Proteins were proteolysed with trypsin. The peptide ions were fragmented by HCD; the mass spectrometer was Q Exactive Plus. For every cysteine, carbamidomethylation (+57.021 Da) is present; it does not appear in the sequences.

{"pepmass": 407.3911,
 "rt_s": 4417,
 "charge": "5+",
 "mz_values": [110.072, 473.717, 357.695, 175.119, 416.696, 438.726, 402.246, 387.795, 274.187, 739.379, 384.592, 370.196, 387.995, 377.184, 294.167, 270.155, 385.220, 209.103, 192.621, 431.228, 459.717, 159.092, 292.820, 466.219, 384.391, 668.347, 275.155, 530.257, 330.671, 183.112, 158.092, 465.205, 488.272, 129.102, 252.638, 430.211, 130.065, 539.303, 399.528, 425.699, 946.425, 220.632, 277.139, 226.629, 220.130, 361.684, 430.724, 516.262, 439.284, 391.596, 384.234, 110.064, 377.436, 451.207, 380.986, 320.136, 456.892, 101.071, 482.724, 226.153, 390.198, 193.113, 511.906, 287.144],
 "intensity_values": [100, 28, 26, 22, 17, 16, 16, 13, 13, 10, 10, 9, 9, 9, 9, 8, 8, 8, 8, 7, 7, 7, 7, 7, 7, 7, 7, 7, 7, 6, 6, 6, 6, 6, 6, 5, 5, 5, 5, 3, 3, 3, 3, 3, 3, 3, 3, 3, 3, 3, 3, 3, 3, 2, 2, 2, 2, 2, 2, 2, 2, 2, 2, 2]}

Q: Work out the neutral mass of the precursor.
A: In daltons, 2031.919, from (m/z − 1.00728) × 5.

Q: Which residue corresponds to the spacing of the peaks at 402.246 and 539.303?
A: For a gap of 137.057, the match is histidine (H), with residue mass 137.059.

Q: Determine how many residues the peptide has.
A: A total of 16 residues.

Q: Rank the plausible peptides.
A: HRWPT(+79.97)GDNIHAEHQVR, almost certain, 99%

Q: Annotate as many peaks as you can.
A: [(175.119, "y1"), (274.187, "y2"), (402.246, "y3"), (539.303, "y4"), (270.155, "y4^2+"), (668.347, "y5"), (739.379, "y6"), (370.196, "y6^2+"), (438.726, "y7^2+"), (292.820, "y7^3+"), (294.167, "b2"), (158.092, "y1-17"), (384.234, "y3-18"), (385.220, "y3-17"), (193.113, "y3-17^2+"), (361.684, "y6-17^2+"), (430.211, "y7-17^2+"), (277.139, "b2-17"), (330.671, "b5-98^2+"), (416.696, "b7-98^2+"), (946.425, "b8-98"), (473.717, "b8-98^2+"), (530.257, "b9-98^2+"), (387.795, "p-98^5+"), (209.103, "int HA"), (101.071, "imm(Q)"), (110.072, "imm(H)"), (159.092, "imm(W)"), (387.995, "p-98^5+ iso1")]

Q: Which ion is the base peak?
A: m/z 110.072, ion imm(H), the immonium ion of histidine.

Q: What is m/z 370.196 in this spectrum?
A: The peak at m/z 370.196 comes from y6^2+, that is, the last 6 residues (AEHQVR), charge 2+.

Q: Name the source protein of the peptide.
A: Pumilio homolog 1 (PUM1, Q14671), residues 108 to 123.

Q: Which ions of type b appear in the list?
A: b2.